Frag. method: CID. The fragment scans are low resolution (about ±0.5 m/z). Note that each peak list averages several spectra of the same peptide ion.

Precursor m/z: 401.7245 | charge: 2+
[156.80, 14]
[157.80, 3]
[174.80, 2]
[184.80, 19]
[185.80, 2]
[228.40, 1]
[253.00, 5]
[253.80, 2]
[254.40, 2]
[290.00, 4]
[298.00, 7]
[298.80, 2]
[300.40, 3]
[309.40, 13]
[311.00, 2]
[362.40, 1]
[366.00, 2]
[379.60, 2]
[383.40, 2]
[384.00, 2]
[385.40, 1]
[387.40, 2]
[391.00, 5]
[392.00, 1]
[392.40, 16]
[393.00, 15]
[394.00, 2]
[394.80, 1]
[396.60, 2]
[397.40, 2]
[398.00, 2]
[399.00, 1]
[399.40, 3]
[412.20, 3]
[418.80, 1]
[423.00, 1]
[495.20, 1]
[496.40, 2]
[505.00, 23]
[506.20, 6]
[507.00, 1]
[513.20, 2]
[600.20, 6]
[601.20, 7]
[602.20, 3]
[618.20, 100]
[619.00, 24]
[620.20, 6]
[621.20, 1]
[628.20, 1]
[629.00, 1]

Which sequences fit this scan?
AILNTDR
Match confidence: 99%

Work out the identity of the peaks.
290.00 -> y2 | 391.00 -> y3 | 505.00 -> y4 | 253.00 -> y4 2+ | 618.20 -> y5 | 309.40 -> y5 2+ | 184.80 -> b2 | 298.00 -> b3 | 412.20 -> b4 | 601.20 -> y5-NH3 | 156.80 -> y1-H2O or a2 | 392.40 -> precursor-H2O 2+ | 392.00 -> y3 13C | 602.20 -> y5-NH3 13C

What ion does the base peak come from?
Identity of m/z 618.20: y5 - the last 5 residues (LNTDR), charge 1+.

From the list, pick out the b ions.
b2, b3 and b4.

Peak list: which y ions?
y2, y3, y4 and y5.